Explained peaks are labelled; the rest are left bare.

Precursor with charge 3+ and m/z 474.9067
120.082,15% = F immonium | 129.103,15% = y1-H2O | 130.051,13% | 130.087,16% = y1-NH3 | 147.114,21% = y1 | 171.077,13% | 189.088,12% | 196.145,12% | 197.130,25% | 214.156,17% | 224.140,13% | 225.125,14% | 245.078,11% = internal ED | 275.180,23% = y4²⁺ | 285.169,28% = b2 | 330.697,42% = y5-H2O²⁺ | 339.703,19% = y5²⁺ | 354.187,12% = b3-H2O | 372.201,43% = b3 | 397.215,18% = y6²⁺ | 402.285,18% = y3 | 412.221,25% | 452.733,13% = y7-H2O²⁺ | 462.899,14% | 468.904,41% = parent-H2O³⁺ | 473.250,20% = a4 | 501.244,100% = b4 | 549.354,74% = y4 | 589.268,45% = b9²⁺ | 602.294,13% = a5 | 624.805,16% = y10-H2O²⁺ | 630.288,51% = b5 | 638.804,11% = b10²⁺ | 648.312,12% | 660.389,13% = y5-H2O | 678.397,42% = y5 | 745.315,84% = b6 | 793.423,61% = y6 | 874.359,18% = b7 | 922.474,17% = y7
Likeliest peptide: RQSEEDEFRVK - 0.99
Mods: none | Molecular formula: C59H95N19O22 | Monoisotopic mass: 1421.6899 Da | Share of listed intensity explained: 84% | Species: Homo sapiens | Measured neutral mass: 1421.698 Da

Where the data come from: Source species: Homo sapiens. The peptides result from digestion with trypsin. The experiment used HCD for fragmentation.